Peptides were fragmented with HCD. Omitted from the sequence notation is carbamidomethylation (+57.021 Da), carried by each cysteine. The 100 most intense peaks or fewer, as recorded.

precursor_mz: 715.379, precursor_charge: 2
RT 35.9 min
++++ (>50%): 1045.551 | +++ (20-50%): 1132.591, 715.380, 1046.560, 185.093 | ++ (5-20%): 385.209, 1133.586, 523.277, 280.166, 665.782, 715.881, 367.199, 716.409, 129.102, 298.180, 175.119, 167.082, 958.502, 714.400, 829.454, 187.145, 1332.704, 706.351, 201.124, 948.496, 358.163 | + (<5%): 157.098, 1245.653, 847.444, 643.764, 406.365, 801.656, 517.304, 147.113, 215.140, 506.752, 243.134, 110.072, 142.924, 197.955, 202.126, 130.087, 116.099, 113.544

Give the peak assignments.
1045.551 [y10], 1132.591 [y11], 715.380 [p++], 1046.560 [y10 13C], 185.093 [b2], 385.209 [b4], 1133.586 [y11 13C], 523.277 [y10++], 280.166 [b3-H2O], 715.881 [p++ 13C], 367.199 [b4-H2O], 298.180 [b3], 175.119 [y1], 167.082 [b2-H2O], 187.145 [internal TI-CO], 1332.704 [y13], 201.124 [internal SL], 948.496 [y9], 157.098 [a2], 1245.653 [y12], 847.444 [y8], 517.304 [y5], 215.140 [internal TI]

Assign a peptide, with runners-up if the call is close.
1. PSLSPTMQAGTIAR (confident, 99%)